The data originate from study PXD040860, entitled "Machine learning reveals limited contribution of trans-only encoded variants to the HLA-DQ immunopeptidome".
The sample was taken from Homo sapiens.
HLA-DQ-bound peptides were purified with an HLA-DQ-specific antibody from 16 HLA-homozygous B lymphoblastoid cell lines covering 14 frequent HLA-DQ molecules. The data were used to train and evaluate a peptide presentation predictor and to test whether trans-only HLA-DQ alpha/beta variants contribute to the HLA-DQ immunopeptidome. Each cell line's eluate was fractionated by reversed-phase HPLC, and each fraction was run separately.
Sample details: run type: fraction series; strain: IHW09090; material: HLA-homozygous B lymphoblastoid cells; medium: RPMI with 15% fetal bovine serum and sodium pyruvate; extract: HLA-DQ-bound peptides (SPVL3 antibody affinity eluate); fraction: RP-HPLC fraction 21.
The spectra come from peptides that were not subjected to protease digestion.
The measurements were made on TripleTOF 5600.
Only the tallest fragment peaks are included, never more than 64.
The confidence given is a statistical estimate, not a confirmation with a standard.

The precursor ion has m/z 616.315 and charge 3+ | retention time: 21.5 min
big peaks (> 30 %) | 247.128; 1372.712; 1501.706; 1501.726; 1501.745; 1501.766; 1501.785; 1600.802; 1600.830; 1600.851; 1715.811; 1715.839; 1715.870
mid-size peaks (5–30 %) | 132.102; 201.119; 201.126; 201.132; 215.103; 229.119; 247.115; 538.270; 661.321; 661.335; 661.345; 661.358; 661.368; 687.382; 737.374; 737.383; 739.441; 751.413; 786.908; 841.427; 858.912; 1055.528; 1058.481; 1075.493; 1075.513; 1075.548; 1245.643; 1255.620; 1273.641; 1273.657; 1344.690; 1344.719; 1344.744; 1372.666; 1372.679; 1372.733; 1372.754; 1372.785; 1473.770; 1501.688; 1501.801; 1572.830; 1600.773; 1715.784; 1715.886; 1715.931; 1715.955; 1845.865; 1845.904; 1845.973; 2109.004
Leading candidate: REIFDSRGNPTVEVDL (good)
PTMs: none; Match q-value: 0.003; Species: Homo sapiens; Measured neutral mass: 1845.923 Da; Residues the ladder does not order: R1-D5, S6-N9, P10-T11
Peak annotations:
1715.839 b15
1600.802 b14
1501.745 b13
1372.712 b12
247.128 y2
1255.620 b11-H2O
661.335 b5
1273.641 b11
229.119 y2-H2O
132.102 y1
1075.513 b9
1058.481 b9-NH3
538.270 b9^2+
1245.643 a11